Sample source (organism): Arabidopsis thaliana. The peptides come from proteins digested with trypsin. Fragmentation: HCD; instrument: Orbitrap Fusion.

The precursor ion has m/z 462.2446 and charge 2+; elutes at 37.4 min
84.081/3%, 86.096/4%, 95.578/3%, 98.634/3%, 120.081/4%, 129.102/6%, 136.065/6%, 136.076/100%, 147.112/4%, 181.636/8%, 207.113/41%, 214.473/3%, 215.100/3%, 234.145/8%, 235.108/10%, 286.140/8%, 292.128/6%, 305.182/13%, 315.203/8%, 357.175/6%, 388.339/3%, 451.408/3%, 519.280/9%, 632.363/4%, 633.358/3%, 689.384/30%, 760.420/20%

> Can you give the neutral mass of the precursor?
The calculation (m/z − 1.00728) × 2 returns 922.475 Da.

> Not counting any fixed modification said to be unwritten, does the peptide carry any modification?
No.

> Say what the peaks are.
147.112 = y1+ +K, 234.145 = y2+ +S, 305.182 = y3+ +A, 519.280 = y5+ +DV, 632.363 = y6+ +L, 689.384 = y7+ +G, 760.420 = y8+ +A, 235.108 = b2+ +YA, 292.128 = b3+ +G, 129.102 = y1-H2O+, 207.113 = a2+, 286.140 = int. GLD, 357.175 = int. AGLD, 84.081 = imm. K-NH3, 86.096 = imm. L/I, 136.076 = imm. Y

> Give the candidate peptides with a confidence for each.
YAGLDVASK (very high)

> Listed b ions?
b2 and b3.

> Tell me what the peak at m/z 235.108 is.
The ion observed at m/z 235.108 is b2+. It represents the first 2 residues (YA), charge 1+.

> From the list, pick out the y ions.
y1, y2, y3, y5, y6, y7 and y8.